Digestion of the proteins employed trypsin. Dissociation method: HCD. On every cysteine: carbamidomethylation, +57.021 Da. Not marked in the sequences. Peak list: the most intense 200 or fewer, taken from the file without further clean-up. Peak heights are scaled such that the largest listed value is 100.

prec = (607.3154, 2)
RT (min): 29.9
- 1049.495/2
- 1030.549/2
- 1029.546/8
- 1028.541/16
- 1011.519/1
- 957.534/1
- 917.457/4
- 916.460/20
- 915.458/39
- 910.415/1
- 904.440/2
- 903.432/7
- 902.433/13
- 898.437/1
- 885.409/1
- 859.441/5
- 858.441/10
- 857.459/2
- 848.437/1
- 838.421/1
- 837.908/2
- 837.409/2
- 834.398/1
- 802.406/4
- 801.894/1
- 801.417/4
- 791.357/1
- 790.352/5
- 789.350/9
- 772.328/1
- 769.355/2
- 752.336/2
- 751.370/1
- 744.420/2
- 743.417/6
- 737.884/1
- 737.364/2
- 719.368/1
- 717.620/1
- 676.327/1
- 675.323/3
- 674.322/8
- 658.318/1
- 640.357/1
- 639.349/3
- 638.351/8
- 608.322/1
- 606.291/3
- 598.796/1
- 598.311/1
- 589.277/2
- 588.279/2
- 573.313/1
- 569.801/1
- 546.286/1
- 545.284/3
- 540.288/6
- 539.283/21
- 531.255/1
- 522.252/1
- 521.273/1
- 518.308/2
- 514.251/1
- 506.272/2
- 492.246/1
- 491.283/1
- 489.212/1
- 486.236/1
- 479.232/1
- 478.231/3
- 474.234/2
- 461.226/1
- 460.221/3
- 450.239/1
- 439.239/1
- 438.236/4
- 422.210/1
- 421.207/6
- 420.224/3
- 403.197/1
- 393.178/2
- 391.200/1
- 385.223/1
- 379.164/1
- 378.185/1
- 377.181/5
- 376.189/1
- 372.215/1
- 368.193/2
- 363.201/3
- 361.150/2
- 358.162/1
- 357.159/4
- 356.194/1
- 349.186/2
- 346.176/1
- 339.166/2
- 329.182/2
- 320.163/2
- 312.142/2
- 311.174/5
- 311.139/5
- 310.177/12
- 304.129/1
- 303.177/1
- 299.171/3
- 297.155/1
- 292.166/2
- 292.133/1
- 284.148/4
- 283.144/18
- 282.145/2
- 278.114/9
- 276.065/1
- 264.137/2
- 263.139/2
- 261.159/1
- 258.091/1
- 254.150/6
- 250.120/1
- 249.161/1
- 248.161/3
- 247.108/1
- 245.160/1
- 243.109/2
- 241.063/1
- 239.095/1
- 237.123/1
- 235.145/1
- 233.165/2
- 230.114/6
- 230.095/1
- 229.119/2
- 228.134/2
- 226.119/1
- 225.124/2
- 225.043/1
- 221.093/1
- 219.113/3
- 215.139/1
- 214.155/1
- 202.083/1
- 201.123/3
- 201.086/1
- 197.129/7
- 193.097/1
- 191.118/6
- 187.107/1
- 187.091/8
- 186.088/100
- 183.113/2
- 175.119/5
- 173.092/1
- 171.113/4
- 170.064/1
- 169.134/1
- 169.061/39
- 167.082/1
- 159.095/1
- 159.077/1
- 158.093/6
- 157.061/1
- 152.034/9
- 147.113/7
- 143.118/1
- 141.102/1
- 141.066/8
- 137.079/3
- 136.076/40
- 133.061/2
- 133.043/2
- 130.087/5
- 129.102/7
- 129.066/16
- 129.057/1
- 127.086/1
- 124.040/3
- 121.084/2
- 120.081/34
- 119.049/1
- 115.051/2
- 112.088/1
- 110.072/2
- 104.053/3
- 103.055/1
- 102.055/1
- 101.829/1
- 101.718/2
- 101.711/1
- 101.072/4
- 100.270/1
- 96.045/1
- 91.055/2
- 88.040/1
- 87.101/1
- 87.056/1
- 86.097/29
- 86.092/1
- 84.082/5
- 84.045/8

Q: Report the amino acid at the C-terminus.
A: Lysine, K.

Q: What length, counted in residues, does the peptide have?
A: The peptide is 11 residues long.

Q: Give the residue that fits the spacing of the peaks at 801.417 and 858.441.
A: The spacing comes out at 57.024. That corresponds to glycine (G), residue mass 57.021.

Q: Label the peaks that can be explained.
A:
y1 147.11
y2 310.18
y3 438.24
y4 539.28
y5 638.35
y6 801.42
y7 858.44
y8 915.46
y9 1028.54
b2 186.09
b3 299.17
b4 356.19
y1-H2O 129.10
y1-NH3 130.09
y2-H2O 292.17
y3-H2O 420.22
y3-NH3 421.21
y4-H2O 521.27
y4-NH3 522.25
y8-NH3 898.44
y9-NH3 1011.52
y10-H2O 2+ 569.80
b2-NH3 169.06
b3-NH3 282.15
b4-NH3 339.17
b7-NH3 658.32
a2 158.09
precursor-H2O 2+ 598.31
precursor-NH3 2+ 598.80
internal GG-CO 87.06
internal GG 115.05
internal IG-CO 143.12
internal IG 171.11
internal VT-H2O 183.11
internal GY-CO 193.10
internal VT 201.12
internal GY 221.09
internal IGG 228.13
internal TQ 230.11
internal YV-CO 235.15
internal YV 263.14
internal GGY 278.11
internal VTQ-H2O 311.17
internal GYV 320.16
internal VTQ 329.18
internal GGYV 377.18
internal IGGY 391.20
internal TQY 393.18
internal YVTQ 492.25
imm(Q-NH3) 84.05
imm(K-NH3) 84.08
imm(L/I) 86.10
imm(Q) 101.07
imm(Y) 136.08
imm(L/I) isotope 87.10
imm(Y) isotope 137.08
a2 isotope 159.10
b2-NH3 isotope 170.06
b2 isotope 187.09
internal GGYV isotope 378.19
y3-NH3 isotope 422.21
y3 isotope 439.24
y4 isotope 540.29
y5 isotope 639.35
y5 2nd isotope 640.36
y7 isotope 859.44
y8 isotope 916.46
y8 2nd isotope 917.46
y9 isotope 1029.55
y9 2nd isotope 1030.55

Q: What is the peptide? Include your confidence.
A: GQIGGYVTQYK (0.99)
Probably mixed in: YFLDENQQR (2+), giving y1 175.12, y2 303.18, b2 311.14, y5 674.32, y6 789.35, y7 902.43, y8 1049.50